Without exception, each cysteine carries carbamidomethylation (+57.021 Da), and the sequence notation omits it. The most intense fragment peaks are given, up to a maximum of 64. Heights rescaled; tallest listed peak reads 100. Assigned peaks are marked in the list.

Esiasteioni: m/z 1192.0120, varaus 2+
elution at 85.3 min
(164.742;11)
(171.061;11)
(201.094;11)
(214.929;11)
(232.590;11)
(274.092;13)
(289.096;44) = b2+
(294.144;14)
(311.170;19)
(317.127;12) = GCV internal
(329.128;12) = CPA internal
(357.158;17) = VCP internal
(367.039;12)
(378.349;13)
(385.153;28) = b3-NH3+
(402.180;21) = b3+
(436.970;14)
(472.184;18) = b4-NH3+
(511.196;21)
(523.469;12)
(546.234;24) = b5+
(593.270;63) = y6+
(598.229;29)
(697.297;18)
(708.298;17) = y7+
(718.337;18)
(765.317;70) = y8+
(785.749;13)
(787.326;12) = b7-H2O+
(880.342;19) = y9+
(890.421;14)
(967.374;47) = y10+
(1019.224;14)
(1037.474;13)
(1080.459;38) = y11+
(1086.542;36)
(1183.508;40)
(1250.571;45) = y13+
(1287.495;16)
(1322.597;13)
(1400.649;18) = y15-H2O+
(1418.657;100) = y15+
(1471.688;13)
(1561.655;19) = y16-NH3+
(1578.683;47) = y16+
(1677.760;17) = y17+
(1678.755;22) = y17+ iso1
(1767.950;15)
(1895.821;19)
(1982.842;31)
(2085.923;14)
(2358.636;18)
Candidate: QCISGCVCPAGLLSDGN(+0.98)GGCTAK
How sure: 0.99
Modifications: deamidation on N17 | Error: +0.9 ppm | Bond coverage: 13 of 22 | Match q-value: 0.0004 | Source protein: VWFD domain-containing protein (A0A671WTC0) | Residues: 759-781 | Organism: Sparus aurata

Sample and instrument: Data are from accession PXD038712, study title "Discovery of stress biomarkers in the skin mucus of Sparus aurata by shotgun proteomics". The material is from Sparus aurata. Sample details: material: skin mucus; treatment: hypoxia. Proteins were subjected to digestion with trypsin. Data were collected on Q Exactive.